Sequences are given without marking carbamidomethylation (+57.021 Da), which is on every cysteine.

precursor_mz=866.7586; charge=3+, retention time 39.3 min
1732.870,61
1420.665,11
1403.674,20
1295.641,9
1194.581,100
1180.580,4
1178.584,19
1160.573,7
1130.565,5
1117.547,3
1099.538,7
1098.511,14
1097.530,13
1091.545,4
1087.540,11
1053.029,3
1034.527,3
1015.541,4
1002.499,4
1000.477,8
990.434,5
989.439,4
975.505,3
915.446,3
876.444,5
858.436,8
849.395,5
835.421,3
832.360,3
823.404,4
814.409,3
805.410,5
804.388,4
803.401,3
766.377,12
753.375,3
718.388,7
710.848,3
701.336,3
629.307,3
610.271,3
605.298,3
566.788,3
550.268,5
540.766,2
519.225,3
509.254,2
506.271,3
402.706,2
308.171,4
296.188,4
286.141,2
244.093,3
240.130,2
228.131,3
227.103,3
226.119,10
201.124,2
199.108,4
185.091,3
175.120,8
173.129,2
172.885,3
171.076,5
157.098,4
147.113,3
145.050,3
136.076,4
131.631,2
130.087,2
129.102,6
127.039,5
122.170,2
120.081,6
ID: LGHPEALSAGTGSPQ(deam)PPSFTYAQQR
Estimated probability: 40%
Other contenders: n/a
Peak annotations:
- 120.08: immonium F
- 136.08: immonium Y
- 157.10: int SP-28
- 175.12: y1
- 185.09: int SP
- 199.11: int PE-28
- 227.10: int PE
- 308.17: b3
- 540.77: y9-17^2
- 605.30: b6
- 629.31: b14-18^2
- 710.85: y12^2
- 718.39: b7
- 766.38: y6
- 805.41: b8
- 858.44: b9-18
- 876.44: b9
- 915.45: b10-18
- 1000.48: y8
- 1034.53: b11
- 1091.55: b12
- 1097.53: y9
- 1160.57: b13-18
- 1178.58: b13
- 1194.58: y10
- 1403.67: y12-17
- 1420.67: y12

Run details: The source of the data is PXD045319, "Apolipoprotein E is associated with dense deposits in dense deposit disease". Organism of origin: Homo sapiens. Sample conditions: material: laser-microdissected glomeruli (FFPE kidney biopsy). Peptides were produced with trypsin as the protease.